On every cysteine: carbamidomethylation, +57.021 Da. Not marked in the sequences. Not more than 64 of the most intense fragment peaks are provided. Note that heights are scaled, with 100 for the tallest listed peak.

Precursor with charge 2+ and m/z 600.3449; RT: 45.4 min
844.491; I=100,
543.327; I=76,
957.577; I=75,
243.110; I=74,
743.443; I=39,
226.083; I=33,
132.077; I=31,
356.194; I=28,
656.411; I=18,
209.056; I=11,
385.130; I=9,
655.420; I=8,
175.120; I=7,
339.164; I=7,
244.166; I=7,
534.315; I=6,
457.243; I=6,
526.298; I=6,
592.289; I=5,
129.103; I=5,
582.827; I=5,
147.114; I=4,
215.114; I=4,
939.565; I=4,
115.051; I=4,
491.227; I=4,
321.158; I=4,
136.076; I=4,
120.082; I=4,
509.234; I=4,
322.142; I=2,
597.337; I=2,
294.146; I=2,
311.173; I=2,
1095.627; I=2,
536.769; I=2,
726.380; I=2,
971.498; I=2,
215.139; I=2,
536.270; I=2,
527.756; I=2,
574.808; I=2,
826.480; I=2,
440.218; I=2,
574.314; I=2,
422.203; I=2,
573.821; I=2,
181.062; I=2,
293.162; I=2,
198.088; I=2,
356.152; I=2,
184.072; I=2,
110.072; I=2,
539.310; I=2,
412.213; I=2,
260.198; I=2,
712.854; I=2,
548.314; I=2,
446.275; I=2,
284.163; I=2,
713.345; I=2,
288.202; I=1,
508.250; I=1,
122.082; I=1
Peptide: NQLTSLPSAIR, firm
Formula: C51H90N16O17
Monoisotopic mass: 1198.6670 Da
Precursor error: +6.9 ppm
Share of listed intensity explained: 75%
Cleavages seen: 8 of 10
Protein: Leucine-rich repeat-containing protein 40 (LRRC40, Q9H9A6)
Location: 115-125
Protein's organism: Homo sapiens
Observed mass: 1198.675 Da
Labelled peaks:
844.491; I=100 <y8>,
543.327; I=76 <y5>,
957.577; I=75 <y9>,
243.110; I=74 <b2>,
743.443; I=39 <y7>,
226.083; I=33 <b2-17>,
132.077; I=31 <unassigned>,
356.194; I=28 <b3>,
656.411; I=18 <y6>,
209.056; I=11 <unassigned>,
385.130; I=9 <unassigned>,
655.420; I=8 <unassigned>,
175.120; I=7 <y1>,
339.164; I=7 <b3-17>,
244.166; I=7 <unassigned>,
534.315; I=6 <y10-18^2>,
457.243; I=6 <b4>,
526.298; I=6 <y5-17>,
592.289; I=5 <unassigned>,
129.103; I=5 <unassigned>,
582.827; I=5 <unassigned>,
147.114; I=4 <unassigned>,
215.114; I=4 <a2>,
939.565; I=4 <y9-18>,
115.051; I=4 <unassigned>,
491.227; I=4 <unassigned>,
321.158; I=4 <unassigned>,
136.076; I=4 <unassigned>,
120.082; I=4 <unassigned>,
509.234; I=4 <unassigned>,
322.142; I=2 <unassigned>,
597.337; I=2 <unassigned>,
294.146; I=2 <unassigned>,
311.173; I=2 <unassigned>,
1095.627; I=2 <unassigned>,
536.769; I=2 <unassigned>,
726.380; I=2 <unassigned>,
971.498; I=2 <unassigned>,
215.139; I=2 <internal LT>,
536.270; I=2 <unassigned>,
527.756; I=2 <unassigned>,
574.808; I=2 <unassigned>,
826.480; I=2 <y8-18>,
440.218; I=2 <b4-17>,
574.314; I=2 <unassigned>,
422.203; I=2 <unassigned>,
573.821; I=2 <unassigned>,
181.062; I=2 <unassigned>,
293.162; I=2 <unassigned>,
198.088; I=2 <unassigned>,
356.152; I=2 <unassigned>,
184.072; I=2 <unassigned>,
110.072; I=2 <unassigned>,
539.310; I=2 <unassigned>,
412.213; I=2 <unassigned>,
260.198; I=2 <unassigned>,
712.854; I=2 <unassigned>,
548.314; I=2 <unassigned>,
446.275; I=2 <y4>,
284.163; I=2 <unassigned>,
713.345; I=2 <unassigned>,
288.202; I=1 <y2>,
508.250; I=1 <unassigned>,
122.082; I=1 <unassigned>

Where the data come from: Source species: Homo sapiens. Peptides were fragmented with HCD.